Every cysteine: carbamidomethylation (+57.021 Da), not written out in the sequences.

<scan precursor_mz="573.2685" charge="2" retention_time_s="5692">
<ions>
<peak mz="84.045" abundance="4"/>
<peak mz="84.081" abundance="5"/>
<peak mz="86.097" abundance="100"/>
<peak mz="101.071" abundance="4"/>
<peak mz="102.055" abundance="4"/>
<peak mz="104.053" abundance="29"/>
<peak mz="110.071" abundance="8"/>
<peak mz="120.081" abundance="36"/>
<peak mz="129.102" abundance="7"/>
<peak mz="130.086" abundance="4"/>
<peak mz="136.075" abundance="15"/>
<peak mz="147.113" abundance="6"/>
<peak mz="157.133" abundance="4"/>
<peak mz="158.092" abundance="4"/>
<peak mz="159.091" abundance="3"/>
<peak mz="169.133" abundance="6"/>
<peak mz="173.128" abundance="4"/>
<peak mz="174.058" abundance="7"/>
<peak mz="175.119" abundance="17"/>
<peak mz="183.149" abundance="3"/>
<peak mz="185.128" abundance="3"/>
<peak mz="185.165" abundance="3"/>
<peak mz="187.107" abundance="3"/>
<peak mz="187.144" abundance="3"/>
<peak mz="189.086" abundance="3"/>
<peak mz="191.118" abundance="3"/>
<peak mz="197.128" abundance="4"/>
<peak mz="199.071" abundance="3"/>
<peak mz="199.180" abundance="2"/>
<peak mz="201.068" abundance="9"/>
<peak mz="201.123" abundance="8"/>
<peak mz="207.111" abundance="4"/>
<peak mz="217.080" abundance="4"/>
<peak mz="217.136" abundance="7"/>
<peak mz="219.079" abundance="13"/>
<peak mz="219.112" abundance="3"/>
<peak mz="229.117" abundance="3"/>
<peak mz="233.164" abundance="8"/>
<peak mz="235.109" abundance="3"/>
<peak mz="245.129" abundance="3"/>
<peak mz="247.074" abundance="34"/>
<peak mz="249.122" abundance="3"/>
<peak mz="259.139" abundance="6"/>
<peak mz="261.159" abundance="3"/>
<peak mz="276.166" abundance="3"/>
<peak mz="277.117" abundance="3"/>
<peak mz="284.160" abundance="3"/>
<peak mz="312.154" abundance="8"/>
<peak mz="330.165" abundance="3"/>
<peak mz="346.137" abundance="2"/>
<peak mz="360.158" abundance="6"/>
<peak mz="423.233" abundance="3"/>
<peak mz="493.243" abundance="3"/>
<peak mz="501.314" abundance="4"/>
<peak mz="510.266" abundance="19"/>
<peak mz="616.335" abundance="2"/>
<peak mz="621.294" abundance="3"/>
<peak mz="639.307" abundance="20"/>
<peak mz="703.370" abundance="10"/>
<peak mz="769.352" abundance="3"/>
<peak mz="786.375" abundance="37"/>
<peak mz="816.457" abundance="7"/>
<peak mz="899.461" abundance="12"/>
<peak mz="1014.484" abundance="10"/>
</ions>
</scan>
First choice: MDIFESFTR - 99%
Modifications: none | Elemental formula: C51H76N12O16S
Annotated peaks: y1 at 175.12, y2 at 276.17, y3 at 423.23, y4 at 510.27, y5 at 639.31, y6 at 786.38, y7 at 899.46, y8 at 1014.48, b2 at 247.07, b3 at 360.16, y1-NH3 at 158.09, y2-NH3 at 259.14, y4-NH3 at 493.24, y5-H2O at 621.29, y6-NH3 at 769.35, a2 at 219.08, ES-CO internal at 189.09, ES-H2O internal at 199.07, DI-CO internal at 201.12, SF-CO internal at 207.11, ES internal at 217.08, DI internal at 229.12, IF-CO internal at 233.16, SF internal at 235.11, FT internal at 249.12, IF internal at 261.16, FE internal at 277.12, imm E-H2O at 84.05, imm L/I at 86.10, imm E at 102.06, imm M at 104.05, imm F at 120.08

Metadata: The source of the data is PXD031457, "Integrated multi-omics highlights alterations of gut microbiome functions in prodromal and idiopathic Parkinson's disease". Recorded for this sample: organism: human gut metagenome; material: feces. Cleaved with trypsin. MS/MS acquired on Q Exactive HF.